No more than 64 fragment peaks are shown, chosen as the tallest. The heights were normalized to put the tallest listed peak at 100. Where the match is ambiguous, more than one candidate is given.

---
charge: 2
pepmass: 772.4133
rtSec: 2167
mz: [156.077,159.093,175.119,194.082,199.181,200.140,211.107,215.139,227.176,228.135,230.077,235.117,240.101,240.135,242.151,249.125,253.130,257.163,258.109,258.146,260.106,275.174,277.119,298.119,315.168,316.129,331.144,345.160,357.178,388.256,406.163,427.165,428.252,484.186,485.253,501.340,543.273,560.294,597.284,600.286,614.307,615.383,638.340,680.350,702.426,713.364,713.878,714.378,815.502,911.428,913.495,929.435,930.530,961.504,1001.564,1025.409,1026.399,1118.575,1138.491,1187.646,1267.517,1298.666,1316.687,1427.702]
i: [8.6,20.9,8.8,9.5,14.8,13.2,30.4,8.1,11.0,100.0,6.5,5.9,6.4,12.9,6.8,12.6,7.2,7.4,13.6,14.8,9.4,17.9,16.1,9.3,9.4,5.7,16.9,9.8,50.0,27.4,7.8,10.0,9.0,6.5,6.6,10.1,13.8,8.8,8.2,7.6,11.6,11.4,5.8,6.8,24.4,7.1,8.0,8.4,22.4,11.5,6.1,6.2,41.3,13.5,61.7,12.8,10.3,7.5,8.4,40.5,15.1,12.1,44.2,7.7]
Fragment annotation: immonium W (159.093), int(IL-CO) (199.181), a2 (200.140), b2-NH3 (211.107), int(IL) (227.176), b2 (228.135), int(LQ) (242.151), y2-H2O (257.163), int(QE) (258.109), y2-NH3 (258.146), y2 (275.174), int(EW-H2O) (298.119), int(LSN) (315.168), int(EW) (316.129), b3 (357.178), y3 (388.256), int(LSNI) (428.252), y4 (501.340), y5 (615.383), y12-H2O++ (713.878), y12-H2O++ 13C (714.378), y7 (815.502), b8-H2O (911.428), y8-NH3 (913.495), b8 (929.435), y8 (930.530), y9 (1001.564), y10 (1187.646), y11-H2O (1298.666), y11 (1316.687)
Candidates:
#1 VQEWADLSNILQK, 0.99
PTMs: none
Molecular formula: C69H110N18O22
Theoretical neutral mass: 1542.8042 Da
Intensity explained: 66%
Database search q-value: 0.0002
Observed mass: 1542.812 Da

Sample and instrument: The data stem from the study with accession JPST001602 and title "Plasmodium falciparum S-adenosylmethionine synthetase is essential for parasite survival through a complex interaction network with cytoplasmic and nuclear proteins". Sample conditions: organism: Plasmodium falciparum; strain: NF54; extract: streptavidin pull-down of biotinylated proteins; method: nanoLC-MS/MS Orbitrap Exploris 480 DDA positive mode. The protease here was trypsin. Method used for fragmentation: HCD.